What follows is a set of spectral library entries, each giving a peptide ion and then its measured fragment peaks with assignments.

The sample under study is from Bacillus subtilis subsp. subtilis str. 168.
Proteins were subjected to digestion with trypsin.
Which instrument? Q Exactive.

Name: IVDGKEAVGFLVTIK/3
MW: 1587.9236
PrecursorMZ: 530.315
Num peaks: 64
110.0717 3
116.0710 15
120.0811 40 imm. F
129.1024 77 y1-H2O+
130.0864 8 y1-NH3+
136.0759 27
141.1021 5
143.0820 5
143.1181 88
147.1130 23 y1+
158.0918 4
159.0769 7
161.0922 6
169.0977 8
171.0772 6
171.1127 30
173.1288 8
175.1190 35
177.1021 9
183.1133 4
185.1651 100 a2+
186.1235 16
187.0714 4
187.1440 9
189.0870 7
197.1281 7
201.1233 8
207.1128 8
213.1601 20 b2+
215.1387 4
229.1177 5
235.1063 5
242.1499 3
260.1972 11 y2+
283.1399 12
296.1964 5 int(LVT-H2O)
301.1522 3 int(DGK)
304.1642 6 int(VGF)
314.2074 4 int(LVT)
318.1810 5 int(GFL)
361.2450 21 y3+
375.1992 8
382.2128 3
412.1839 5
430.1934 7 int(DGKE)
460.3118 10 y4+
490.2245 3
501.2272 6
518.2889 4
572.3035 3
573.3958 13 y5+
587.2456 4
600.3002 8
611.1995 3
713.3835 4 b7+
775.3990 4
777.4882 28 y7+
876.5506 11 y8+
903.4908 6
947.5938 13 y9+
1009.3977 3
1016.5522 5
1076.6248 17
1106.4553 6
Certainty: 0.99

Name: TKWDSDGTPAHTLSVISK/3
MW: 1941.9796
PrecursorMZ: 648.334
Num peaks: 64
110.0716 14 imm. H
129.1025 100 y1-H2O+
130.0655 2
130.0866 5 y1-NH3+
132.0810 1
136.0760 2
143.1181 13
147.1131 11 y1+
159.0916 10 imm. W
171.1134 5
171.1494 3
175.1192 1
177.1028 2
185.1289 4
186.1241 2
187.1447 5
195.1137 2
199.1445 2
201.1236 2 int(LS)
210.3163 4
212.1395 8 b2-H2O+
213.1238 2 b2-NH3+
216.1344 4 y2-H2O+
224.0409 1
230.1503 24 b2+
234.1450 24 y2+
269.1606 1
276.1668 1
285.0877 3
302.1129 3 int(WD)
343.1782 2
347.2301 6 y3+
383.2287 1
416.2300 7 b3+
476.1645 2
504.1711 1 int(WDSD)
531.2598 2 b4+
533.3328 3 y5+
605.8426 2 y12++
627.3574 4
644.2344 2
646.4178 3 y6+
747.4661 7 y7+
798.3572 1
818.8997 2
819.4442 2
866.5106 3 y8-H2O+
884.5215 10 y8+
891.3848 2 b8+
927.4048 3
1026.4706 2
1034.5980 3 y10-H2O+
1052.6110 26 y10+
1059.4755 2 b10+
1163.5365 2
1412.7250 1
1412.7365 6 y14+
1422.6498 3
1527.7678 6 y15+
1535.7338 2
1695.8348 8 y16-H2O+
1713.8491 15 y16+
1841.9386 3 y17+
1943.9912 3
Certainty: 0.99

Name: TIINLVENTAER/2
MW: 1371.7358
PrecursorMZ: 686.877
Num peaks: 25
101.0720 8
108.0218 8
119.7700 8
120.0810 27
129.1025 12
138.0914 15
145.0971 17
147.1124 10
175.1190 20 y1+
187.1441 100 a2+
192.0694 8
200.1401 14 int(IN-CO)
211.8182 20
215.1389 53 b2+
224.0407 9
228.1350 25 int(IN)
229.6357 8
343.1602 10 int(VEN)
590.2843 9 y5+
719.3270 9 y6+
818.4006 29 y7+
916.4615 10
931.4771 14 y8+
942.7895 8
1045.5254 28 y9+
Certainty: 0.99

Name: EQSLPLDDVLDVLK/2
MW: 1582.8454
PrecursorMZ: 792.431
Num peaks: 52
102.0557 7 a1+
110.0721 4
120.0813 7
129.0569 2
129.0661 16
129.1025 8 y1-H2O+
130.0865 3 y1-NH3+
136.0757 7
147.0766 7
147.1128 9 y1+
173.1287 5 int(SL-CO)
175.2048 2
183.1495 9 int(LP-CO)
201.1236 5 int(SL)
211.1439 3 int(LP)
215.1402 3
222.0876 5
240.0980 42 b2-H2O+
241.0814 6 b2-NH3+
241.2101 3
258.1087 19 b2+
260.1985 5 y2+
272.1708 4
280.2553 2
299.1350 5
309.1201 41
310.1067 5
326.1712 7 int(PLD)
327.1306 69 b3-H2O+
345.1415 14 b3+
359.2636 5 y3+
394.2103 7
395.1998 5
412.2185 4
422.2024 5
440.2137 8 b4-H2O+
441.2021 12 b4-NH3+
474.2948 4 y4+
512.2766 4
540.2664 7 int(PLDDV)
563.8203 6 y10++
587.3787 5 y5+
653.3501 6 int(PLDDVL)
722.3574 3
768.3799 14
801.4647 3 y7+
867.4485 8
916.4948 7 y8+
1029.5850 5 y9+
1126.6368 100 y10+
1128.6270 4
1326.7572 11 y12+
Certainty: 0.99